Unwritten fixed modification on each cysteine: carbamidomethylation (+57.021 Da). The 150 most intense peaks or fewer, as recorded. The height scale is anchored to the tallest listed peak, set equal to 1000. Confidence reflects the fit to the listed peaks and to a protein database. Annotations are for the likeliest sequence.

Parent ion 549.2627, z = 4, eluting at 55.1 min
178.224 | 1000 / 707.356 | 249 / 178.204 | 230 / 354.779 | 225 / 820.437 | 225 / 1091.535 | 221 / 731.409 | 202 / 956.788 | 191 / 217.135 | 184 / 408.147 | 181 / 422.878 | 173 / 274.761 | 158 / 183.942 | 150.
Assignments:
m/z 707.356: b5
m/z 820.437: b6
Plausible peptides:
#1 YGK(+114.04)IMIMTDQDQDGSHIK, weak, 60%
#2 anything else, weak, 40%
Measured neutral mass: 2193.022 Da

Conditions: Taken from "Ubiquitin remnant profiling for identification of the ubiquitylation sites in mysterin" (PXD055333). Sample origin: Homo sapiens. Experimental condition: strain: HEK293T; material: cells; genotype: mysterin RING finger and RZ finger mutant (H4014N/H4509A) overexpression; extract: K-ε-GG ubiquitin remnant peptide enrichment. The protease here was trypsin. Acquired on Orbitrap Fusion Lumos with HCD.